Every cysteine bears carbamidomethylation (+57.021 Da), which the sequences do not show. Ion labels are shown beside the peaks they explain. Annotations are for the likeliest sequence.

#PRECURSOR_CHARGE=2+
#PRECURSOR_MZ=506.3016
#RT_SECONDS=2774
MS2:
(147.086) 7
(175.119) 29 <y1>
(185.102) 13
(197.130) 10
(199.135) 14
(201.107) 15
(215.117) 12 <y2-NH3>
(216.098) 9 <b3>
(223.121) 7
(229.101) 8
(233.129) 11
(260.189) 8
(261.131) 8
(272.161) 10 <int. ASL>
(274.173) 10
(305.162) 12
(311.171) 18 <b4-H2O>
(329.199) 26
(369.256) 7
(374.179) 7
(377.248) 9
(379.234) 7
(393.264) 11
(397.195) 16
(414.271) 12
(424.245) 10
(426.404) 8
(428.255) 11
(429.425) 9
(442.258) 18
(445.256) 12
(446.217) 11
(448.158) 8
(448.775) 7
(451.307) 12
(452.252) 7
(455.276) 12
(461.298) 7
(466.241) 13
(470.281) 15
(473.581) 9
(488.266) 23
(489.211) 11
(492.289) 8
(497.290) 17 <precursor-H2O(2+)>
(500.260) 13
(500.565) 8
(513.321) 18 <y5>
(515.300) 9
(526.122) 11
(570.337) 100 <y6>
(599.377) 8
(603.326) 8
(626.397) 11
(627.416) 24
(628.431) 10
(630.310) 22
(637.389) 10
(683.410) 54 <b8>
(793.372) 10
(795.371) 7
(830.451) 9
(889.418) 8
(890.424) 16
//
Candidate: GASLLGAIPGR [near certain]
Calculated mass: 1010.5873 Da; Precursor mass error: +1.4 ppm; Backbone bonds with an ion: 5 of 10; Protein's organism: Toxoplasma gondii

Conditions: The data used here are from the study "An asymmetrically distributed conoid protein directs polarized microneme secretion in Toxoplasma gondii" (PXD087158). The sample analysed here came from Toxoplasma gondii ME49. Experimental condition: extract: streptavidin enrichment of biotinylated proteins, in-gel tryptic digest. Peptides were produced with trypsin as the protease.